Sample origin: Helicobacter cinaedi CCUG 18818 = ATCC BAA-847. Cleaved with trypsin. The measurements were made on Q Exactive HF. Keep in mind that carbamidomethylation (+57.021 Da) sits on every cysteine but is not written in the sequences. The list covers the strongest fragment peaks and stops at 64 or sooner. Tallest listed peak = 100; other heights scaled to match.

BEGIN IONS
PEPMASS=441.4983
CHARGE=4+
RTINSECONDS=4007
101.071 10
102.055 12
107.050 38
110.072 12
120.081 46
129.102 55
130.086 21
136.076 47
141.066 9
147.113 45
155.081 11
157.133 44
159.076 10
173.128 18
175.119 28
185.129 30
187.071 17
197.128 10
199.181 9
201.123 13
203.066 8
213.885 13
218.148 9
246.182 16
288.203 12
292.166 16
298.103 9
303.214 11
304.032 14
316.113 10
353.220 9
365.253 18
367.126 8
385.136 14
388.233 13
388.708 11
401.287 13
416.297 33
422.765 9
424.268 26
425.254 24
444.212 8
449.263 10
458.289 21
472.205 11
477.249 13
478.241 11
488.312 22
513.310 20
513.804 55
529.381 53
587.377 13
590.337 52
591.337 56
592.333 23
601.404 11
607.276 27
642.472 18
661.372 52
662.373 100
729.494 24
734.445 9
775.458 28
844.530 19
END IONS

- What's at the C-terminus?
  The residue is lysine (K).

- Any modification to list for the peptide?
  Nope.

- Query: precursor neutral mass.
  A neutral mass of 1761.964 Da follows from (m/z − 1.00728) × 4.

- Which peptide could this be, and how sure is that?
  * YKGEEIQADSLLLRK [99%]

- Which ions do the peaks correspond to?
  147.11 y1; 303.21 y2; 416.30 y3; 529.38 y4; 642.47 y5; 729.49 y6; 365.25 y6 2+; 844.53 y7; 422.77 y7 2+; 458.29 y8 2+; 292.17 b2; 607.28 b5; 129.10 y1-H2O; 130.09 y1-NH3; 513.31 y9-H2O 2+; 513.80 y9-NH3 2+; 298.10 int GEE-H2O; 316.11 int GEE; 444.21 int KGEE; 101.07 imm(Q); 102.06 imm(E); 136.08 imm(Y)

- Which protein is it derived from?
  Molybdopterin molybdenumtransferase (moeA_2, A0AAI8MNR8), residues 133 to 147.

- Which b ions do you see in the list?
  b2 and b5.

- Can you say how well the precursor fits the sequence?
  The deviation from the calculated m/z of 441.4979 is +0.9 ppm.

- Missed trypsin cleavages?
  n = 2; after K2 and R14.